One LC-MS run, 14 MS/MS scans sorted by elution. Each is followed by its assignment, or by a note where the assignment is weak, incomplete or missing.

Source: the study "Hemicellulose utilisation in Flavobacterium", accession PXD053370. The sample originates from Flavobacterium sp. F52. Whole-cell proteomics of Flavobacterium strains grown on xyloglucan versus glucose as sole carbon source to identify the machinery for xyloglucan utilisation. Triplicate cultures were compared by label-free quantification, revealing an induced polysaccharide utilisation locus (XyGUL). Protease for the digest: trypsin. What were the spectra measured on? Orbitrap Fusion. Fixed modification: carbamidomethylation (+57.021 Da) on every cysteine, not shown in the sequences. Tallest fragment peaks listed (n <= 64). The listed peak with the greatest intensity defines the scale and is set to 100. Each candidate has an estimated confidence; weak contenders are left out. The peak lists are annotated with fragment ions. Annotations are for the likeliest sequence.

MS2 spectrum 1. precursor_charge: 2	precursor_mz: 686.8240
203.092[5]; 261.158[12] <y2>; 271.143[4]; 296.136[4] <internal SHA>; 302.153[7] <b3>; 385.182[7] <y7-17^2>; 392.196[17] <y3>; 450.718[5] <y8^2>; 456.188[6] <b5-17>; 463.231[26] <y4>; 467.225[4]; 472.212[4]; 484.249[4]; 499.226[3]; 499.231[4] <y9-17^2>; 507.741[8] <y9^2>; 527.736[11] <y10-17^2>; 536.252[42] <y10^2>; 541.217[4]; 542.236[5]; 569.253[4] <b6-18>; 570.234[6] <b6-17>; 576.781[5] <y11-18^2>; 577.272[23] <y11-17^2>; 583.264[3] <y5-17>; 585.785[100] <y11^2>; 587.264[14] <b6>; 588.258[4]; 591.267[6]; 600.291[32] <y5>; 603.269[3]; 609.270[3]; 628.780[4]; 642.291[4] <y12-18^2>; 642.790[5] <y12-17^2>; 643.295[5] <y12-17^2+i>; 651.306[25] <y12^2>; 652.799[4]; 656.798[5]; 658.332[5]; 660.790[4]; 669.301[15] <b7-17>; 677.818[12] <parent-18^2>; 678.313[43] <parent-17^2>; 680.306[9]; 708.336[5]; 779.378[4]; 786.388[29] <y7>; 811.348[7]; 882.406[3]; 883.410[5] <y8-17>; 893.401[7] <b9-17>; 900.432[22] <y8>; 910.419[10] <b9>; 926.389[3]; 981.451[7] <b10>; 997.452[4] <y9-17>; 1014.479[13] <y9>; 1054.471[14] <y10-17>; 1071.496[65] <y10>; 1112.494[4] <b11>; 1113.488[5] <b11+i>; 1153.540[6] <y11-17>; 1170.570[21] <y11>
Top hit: AMVGNNVSHAMNK (firm, 99%)
PTMs: none
Elemental formula: C55H93N19O18S2
Calculated monoisotopic mass: 1371.6387 Da
Residues whose order the peaks leave open: V7-S8, N12-K13

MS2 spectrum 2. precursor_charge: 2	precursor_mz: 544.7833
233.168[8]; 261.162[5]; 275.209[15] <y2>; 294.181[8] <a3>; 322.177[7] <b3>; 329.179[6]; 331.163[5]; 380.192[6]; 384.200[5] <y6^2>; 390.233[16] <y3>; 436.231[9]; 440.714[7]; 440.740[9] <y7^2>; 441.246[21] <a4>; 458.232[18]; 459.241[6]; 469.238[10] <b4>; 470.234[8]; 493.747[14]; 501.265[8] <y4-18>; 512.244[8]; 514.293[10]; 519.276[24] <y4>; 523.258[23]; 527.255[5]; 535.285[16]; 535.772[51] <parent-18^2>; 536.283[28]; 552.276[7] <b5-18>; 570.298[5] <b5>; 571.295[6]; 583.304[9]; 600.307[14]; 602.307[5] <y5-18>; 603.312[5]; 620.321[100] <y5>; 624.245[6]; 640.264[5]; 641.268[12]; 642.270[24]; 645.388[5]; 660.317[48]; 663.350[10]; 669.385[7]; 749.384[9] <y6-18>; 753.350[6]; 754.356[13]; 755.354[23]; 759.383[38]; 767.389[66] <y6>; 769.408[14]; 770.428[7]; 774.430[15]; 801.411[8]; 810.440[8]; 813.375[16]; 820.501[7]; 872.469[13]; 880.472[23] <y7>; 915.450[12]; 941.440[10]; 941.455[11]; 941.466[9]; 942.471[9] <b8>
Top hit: (-17.03)-QPLFTEDKK (firm, 99%)
PTMs: cyclisation to pyroglutamate on the N-terminus
Elemental formula: C50H77N11O16
Calculated monoisotopic mass: 1087.5550 Da
Residues whose order the peaks leave open: Q1-P2
Probable co-eluting peptide: NTIVHSFNR/2 at m/z 544.28, with b3 329.18, y3 436.23, y4 523.26, y5 660.32, y6 759.38, y7 872.47

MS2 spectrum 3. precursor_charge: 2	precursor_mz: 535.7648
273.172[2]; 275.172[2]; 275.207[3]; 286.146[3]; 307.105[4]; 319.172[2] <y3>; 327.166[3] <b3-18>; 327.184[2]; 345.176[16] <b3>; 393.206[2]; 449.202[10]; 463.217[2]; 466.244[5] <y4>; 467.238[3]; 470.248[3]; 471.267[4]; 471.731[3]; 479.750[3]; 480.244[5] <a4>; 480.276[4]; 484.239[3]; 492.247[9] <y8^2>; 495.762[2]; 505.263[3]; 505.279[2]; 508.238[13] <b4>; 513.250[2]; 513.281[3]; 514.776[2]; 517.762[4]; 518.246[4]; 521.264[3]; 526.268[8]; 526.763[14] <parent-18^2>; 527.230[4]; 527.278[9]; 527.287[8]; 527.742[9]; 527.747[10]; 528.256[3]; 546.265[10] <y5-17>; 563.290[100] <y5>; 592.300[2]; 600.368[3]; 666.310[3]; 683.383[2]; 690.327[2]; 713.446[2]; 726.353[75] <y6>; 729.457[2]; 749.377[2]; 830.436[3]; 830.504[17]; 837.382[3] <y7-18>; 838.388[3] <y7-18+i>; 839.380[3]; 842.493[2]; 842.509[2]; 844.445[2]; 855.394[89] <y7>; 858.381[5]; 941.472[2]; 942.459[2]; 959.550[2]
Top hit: SKEYPFGSR (firm, 99%)
PTMs: none
Elemental formula: C48H71N13O15
Calculated monoisotopic mass: 1069.5193 Da
Residues whose order the peaks leave open: G7-R9

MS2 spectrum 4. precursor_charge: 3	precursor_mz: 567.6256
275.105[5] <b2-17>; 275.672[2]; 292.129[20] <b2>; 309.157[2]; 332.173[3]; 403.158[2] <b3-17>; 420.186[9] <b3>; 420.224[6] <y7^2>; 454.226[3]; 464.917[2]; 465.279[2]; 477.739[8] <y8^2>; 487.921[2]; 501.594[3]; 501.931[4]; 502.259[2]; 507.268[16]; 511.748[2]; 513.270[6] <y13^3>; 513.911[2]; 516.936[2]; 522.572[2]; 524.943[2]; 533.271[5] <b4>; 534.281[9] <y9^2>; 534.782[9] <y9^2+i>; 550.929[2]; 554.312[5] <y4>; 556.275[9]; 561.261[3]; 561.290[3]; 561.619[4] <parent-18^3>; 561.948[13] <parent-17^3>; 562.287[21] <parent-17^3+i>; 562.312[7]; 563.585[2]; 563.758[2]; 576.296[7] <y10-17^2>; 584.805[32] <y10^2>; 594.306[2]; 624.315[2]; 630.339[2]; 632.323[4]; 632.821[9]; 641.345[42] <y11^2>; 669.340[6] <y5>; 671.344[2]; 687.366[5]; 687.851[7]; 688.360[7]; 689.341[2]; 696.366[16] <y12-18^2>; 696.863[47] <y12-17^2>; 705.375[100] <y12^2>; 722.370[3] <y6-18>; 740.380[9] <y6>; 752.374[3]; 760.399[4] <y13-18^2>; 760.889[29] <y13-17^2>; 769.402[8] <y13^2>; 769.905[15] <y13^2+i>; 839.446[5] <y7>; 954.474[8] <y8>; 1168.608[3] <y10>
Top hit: YQQITLDVADRHNK (firm, 99%)
PTMs: none
Elemental formula: C73H117N23O24
Calculated monoisotopic mass: 1699.8642 Da
Residues whose order the peaks leave open: R11-K14

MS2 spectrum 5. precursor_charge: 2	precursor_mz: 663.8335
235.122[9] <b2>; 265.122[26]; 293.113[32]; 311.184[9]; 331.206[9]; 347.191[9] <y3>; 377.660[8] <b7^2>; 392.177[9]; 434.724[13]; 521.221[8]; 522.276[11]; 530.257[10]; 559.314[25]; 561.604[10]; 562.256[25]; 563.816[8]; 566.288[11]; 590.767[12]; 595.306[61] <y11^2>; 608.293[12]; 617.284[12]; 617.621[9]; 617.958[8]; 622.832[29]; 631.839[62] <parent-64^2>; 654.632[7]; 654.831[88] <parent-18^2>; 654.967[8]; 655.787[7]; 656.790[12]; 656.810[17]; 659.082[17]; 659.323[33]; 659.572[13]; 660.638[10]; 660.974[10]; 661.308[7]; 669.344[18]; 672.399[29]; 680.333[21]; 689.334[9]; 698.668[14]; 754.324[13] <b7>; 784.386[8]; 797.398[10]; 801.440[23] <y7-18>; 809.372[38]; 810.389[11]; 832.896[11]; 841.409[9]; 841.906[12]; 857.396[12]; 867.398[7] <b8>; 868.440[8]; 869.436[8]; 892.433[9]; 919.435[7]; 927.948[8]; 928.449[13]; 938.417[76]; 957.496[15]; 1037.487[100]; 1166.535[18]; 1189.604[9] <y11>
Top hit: HPDASVM(+15.99)LIAEK (good, 90%)
PTMs: oxidation on M7
Elemental formula: C57H95N15O19S
Calculated monoisotopic mass: 1325.6649 Da
Residues whose order the peaks leave open: D3-M7, A10-K12

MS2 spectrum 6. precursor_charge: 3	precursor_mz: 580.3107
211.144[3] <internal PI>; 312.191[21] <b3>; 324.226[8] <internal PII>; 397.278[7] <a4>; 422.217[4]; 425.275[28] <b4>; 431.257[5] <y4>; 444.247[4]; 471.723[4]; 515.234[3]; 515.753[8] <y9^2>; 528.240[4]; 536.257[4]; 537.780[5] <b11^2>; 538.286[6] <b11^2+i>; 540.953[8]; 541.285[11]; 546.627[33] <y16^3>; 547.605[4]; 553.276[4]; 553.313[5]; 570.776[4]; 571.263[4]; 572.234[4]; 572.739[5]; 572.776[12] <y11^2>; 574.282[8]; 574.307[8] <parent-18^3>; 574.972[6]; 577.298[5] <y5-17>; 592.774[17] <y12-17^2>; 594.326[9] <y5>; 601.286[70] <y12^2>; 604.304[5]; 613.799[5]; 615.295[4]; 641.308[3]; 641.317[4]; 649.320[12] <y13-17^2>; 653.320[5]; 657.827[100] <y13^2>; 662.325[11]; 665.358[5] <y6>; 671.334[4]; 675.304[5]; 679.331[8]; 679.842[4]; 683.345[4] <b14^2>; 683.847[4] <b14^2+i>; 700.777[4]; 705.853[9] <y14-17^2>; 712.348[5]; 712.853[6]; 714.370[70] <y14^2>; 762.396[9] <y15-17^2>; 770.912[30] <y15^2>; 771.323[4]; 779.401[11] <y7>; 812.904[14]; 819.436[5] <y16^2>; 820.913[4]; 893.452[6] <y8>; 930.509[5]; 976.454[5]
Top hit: TPIIIGGGHNNAYGNIK (firm, 99%)
PTMs: none
Elemental formula: C77H123N23O23
Calculated monoisotopic mass: 1737.9162 Da
Residues whose order the peaks leave open: N15-K17

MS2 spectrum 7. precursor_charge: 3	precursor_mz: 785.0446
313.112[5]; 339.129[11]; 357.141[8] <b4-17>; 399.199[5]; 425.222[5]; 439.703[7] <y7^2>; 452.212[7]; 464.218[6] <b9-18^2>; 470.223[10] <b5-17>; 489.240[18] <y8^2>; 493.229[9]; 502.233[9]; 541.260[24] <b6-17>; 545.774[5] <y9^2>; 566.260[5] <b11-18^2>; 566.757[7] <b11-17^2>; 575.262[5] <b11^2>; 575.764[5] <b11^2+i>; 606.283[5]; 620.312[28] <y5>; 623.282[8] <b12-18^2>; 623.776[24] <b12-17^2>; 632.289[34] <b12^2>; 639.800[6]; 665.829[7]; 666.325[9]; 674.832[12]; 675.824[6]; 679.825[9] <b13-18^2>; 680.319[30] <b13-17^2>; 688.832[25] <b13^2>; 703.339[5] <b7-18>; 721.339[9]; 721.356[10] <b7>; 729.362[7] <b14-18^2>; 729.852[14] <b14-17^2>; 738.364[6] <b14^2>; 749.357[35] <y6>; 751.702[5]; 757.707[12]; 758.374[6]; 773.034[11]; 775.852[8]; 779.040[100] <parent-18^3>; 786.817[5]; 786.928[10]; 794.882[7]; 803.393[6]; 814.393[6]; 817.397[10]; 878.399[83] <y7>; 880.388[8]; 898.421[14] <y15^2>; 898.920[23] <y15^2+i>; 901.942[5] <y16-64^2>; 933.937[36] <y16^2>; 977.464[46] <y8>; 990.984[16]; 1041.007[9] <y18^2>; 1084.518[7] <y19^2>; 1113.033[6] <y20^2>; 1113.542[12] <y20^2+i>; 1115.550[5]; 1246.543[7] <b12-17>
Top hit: QGSTLAYSHGFNIVEEGM(+15.99)QIR (firm, 99%)
PTMs: oxidation on M18
Elemental formula: C101H157N29O34S
Calculated monoisotopic mass: 2352.1168 Da
Residues whose order the peaks leave open: T4-L5, S8-F11, G17-R21

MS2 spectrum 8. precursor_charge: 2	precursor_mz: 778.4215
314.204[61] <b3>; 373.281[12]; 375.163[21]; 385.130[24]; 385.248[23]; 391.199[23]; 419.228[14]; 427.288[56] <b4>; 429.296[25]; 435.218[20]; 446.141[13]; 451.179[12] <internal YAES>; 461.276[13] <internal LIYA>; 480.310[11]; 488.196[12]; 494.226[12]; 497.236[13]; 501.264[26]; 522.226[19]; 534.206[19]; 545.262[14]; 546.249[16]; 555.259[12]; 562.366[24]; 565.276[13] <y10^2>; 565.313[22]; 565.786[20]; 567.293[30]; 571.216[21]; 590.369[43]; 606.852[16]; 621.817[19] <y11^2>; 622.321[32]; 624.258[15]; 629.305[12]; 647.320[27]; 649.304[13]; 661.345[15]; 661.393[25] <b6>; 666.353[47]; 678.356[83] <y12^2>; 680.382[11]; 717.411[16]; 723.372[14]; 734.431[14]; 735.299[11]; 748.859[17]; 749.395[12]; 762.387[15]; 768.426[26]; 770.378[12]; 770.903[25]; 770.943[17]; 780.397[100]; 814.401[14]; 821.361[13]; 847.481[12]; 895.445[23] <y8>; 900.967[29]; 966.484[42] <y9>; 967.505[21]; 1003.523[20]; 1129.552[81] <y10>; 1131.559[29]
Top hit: SILIYAESAEGKFK (good, 90%)
PTMs: none
Elemental formula: C72H114N16O22
Calculated monoisotopic mass: 1554.8294 Da
Residues whose order the peaks leave open: S1-I2, E7-K14

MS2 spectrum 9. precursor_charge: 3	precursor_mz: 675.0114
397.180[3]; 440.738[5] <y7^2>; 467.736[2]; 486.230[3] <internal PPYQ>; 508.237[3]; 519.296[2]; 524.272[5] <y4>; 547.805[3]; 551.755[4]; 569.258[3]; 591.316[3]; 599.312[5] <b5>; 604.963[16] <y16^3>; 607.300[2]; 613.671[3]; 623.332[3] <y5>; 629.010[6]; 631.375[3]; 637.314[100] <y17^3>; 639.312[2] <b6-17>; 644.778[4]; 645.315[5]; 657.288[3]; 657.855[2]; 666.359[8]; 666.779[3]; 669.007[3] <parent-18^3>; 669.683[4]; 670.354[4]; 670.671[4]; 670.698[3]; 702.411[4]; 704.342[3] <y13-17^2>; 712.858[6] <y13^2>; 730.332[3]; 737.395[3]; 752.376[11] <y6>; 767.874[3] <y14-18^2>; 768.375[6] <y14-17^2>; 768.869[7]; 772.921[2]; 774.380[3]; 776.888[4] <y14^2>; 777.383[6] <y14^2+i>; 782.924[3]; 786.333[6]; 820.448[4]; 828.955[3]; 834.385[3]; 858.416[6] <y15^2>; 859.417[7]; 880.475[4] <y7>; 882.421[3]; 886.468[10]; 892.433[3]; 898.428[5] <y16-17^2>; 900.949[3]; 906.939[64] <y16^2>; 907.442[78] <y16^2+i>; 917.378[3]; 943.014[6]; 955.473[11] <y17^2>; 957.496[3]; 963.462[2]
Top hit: LPPYQGGGEMIKEVTFEK (firm, 99%)
PTMs: none
Elemental formula: C92H143N21O28S
Calculated monoisotopic mass: 2022.0132 Da
Residues whose order the peaks leave open: G6-I11, T15-K18

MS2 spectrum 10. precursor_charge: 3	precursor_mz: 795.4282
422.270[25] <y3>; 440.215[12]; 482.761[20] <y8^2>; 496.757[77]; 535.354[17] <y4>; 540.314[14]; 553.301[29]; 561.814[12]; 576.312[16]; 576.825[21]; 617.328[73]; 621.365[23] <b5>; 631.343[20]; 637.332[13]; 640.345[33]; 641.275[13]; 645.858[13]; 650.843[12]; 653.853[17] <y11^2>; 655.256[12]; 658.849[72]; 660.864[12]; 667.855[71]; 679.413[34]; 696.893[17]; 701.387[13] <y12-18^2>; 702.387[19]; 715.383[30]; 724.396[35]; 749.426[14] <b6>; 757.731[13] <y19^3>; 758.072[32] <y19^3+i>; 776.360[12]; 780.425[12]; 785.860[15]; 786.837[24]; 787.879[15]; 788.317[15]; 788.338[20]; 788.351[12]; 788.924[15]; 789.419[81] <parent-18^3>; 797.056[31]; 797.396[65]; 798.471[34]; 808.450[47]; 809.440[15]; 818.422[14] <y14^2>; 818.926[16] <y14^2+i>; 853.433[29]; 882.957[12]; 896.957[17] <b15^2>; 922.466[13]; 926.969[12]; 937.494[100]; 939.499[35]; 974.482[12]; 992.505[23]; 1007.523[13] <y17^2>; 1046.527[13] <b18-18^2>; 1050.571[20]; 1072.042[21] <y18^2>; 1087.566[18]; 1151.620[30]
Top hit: IKEHLQSELQTIEENGIFKK (good, 90%)
PTMs: none
Elemental formula: C106H174N28O34
Calculated monoisotopic mass: 2383.2747 Da
Residues whose order the peaks leave open: H4-L5, S7-L9, Q10-I12, E13-N15, F18-K20

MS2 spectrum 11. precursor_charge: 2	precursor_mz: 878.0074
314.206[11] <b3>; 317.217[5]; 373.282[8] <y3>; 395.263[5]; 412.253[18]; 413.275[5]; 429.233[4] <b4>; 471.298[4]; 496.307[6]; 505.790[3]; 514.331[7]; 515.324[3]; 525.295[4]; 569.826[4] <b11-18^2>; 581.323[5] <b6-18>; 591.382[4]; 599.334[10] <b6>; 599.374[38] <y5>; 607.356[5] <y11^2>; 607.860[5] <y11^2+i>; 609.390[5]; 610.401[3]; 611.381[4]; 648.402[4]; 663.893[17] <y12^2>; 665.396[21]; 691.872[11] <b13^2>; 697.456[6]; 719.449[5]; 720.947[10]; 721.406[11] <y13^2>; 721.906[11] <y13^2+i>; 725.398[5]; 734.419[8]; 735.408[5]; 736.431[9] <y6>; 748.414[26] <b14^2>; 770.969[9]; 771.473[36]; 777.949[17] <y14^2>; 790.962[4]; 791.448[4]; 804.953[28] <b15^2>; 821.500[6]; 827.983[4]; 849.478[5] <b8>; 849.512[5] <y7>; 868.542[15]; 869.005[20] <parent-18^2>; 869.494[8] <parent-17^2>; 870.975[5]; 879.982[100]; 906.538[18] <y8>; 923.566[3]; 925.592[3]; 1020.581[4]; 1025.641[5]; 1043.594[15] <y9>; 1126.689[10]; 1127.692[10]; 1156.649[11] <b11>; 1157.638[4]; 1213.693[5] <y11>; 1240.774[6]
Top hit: TVIDLGIHGLHPELIK (firm, 99%)
PTMs: none
Elemental formula: C81H135N21O22
Calculated monoisotopic mass: 1754.0091 Da
Residues whose order the peaks leave open: T1-V2, P12-E13
Probable co-eluting peptide: LVTVTITTARPGIIIGK/2 at m/z 877.05, with y3 317.22, b4 413.28, y7 697.46, y10 1025.64, y11 1126.69

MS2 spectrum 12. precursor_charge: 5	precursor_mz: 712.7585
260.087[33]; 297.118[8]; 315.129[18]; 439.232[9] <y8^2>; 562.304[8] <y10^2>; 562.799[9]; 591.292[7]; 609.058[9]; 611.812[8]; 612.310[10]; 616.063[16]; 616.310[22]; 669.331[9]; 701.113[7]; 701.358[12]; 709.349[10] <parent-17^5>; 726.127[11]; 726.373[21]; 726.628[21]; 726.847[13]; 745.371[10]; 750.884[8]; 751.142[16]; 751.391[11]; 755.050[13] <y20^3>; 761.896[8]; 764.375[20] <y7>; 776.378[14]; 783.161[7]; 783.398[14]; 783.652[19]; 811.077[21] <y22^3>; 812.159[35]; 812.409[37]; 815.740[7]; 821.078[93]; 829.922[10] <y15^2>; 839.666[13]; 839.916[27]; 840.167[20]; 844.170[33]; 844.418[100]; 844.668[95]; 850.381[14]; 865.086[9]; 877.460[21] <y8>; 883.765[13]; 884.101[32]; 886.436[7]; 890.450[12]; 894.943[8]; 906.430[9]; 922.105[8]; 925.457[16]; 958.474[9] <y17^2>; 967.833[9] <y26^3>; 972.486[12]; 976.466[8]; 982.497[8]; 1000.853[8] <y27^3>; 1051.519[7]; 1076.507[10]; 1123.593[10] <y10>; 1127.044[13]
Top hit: SVEDEVTNRVPASFLQEHNNAVFVLDKEASSK (good, 90%)
PTMs: none
Elemental formula: C154H243N43O54
Calculated monoisotopic mass: 3558.7591 Da
Residues whose order the peaks leave open: S1-E5, T7-V10, P11-A12, S13-L15, Q16-E17, H18-V22, F23-V24, D26-K32

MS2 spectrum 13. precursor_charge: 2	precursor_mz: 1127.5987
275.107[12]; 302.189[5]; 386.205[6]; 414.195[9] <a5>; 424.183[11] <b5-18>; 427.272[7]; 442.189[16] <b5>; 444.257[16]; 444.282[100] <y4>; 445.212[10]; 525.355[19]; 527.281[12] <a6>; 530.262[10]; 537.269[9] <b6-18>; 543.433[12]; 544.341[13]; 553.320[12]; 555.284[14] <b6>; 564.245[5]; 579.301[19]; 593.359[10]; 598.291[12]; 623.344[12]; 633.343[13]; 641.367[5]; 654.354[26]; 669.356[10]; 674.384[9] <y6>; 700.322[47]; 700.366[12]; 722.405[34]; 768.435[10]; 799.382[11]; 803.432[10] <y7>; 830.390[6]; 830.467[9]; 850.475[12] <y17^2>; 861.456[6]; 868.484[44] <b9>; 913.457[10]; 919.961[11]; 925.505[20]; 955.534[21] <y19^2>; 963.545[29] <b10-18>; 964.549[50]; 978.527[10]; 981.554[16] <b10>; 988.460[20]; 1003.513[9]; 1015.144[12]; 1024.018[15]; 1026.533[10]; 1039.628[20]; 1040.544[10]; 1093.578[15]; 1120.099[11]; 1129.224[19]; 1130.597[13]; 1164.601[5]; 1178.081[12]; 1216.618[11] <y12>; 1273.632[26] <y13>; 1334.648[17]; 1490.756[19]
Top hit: ASDAPIIVTIGAGDLGEMVPSIK (tentative, 45%); ASDAPIIVTIGAGDIGEMVPSIK (tentative, 45%)
The sequence fits with Ile and with Leu.

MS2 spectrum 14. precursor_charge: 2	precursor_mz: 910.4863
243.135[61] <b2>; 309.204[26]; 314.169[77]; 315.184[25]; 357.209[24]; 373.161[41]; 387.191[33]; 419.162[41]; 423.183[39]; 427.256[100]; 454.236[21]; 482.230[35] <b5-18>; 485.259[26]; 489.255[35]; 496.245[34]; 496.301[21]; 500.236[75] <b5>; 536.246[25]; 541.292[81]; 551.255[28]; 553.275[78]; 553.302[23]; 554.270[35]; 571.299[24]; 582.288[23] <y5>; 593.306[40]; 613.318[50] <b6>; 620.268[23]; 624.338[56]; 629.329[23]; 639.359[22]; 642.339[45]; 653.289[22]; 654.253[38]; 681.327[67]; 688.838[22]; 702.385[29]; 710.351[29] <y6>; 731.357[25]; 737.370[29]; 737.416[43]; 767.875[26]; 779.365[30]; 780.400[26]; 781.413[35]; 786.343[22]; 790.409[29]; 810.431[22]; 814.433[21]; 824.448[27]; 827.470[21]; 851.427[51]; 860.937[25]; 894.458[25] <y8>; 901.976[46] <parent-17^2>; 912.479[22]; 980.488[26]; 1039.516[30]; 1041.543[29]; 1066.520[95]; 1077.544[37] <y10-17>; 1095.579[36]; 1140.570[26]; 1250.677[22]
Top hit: ELEGAIISLIAQSSFNK (good, 90%)
PTMs: none
Elemental formula: C81H134N20O27
Calculated monoisotopic mass: 1818.9727 Da
Residues whose order the peaks leave open: E1-L2, E3-A5, I7-L9, I10-A11, S13-K17